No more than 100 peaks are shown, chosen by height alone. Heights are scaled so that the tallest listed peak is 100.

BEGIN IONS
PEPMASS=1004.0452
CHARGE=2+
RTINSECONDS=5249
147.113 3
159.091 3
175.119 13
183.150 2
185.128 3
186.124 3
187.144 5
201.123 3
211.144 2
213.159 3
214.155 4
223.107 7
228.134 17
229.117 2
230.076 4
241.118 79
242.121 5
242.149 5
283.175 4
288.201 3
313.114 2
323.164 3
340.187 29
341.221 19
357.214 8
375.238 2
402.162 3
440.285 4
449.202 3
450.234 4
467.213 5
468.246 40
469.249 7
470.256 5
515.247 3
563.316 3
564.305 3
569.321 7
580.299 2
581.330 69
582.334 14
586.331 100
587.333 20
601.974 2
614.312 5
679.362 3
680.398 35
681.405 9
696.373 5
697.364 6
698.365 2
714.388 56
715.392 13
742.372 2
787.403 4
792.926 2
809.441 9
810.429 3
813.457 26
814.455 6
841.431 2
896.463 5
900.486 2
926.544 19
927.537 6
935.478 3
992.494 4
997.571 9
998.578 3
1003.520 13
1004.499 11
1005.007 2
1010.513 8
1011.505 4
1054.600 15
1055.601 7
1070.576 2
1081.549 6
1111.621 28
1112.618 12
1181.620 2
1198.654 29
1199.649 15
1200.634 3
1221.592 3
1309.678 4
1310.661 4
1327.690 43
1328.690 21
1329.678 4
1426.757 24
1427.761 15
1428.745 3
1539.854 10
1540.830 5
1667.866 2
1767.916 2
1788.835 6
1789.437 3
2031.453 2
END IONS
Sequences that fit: {"VPPSSLVQERSFFVRMK": "90%"}
Modified residues: none | Formula: C91H147N25O24S | Calculated monoisotopic mass: 2006.0772 Da | From protein: Neuronal PAS domain-containing protein 1 (NPAS1, Q99742) | Position in protein: 236-252 | Taxon: Homo sapiens | Neutral mass: 2006.076 Da
Peak annotations:
- y1, 147.113
- y8, 1070.576
- y11, 1426.757
- y12, 1539.854
- b5, 468.246
- b6, 581.330
- b7, 680.398
- b12, 1327.690
- y6-NH3, 810.429
- y9-H2O, 1181.620
- b5-H2O, 450.234
- b6-H2O, 563.316
- b12-H2O, 1309.678
- b12-NH3, 1310.661
- internal-LVQ, 341.221
- b5 isotope, 469.249
- b6 isotope, 582.334
- b7 isotope, 681.405
- b12 isotope, 1328.690
- y11 isotope, 1427.761

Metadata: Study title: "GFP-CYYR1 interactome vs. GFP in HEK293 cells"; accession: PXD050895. The sample was sourced from Homo sapiens. Sample details: strain: HEK293; material: cell lysate; extract: GFP-Trap affinity pull-down. The digest was prepared with trypsin. The instrument in this experiment was Q Exactive HF-X; ions were fragmented by HCD.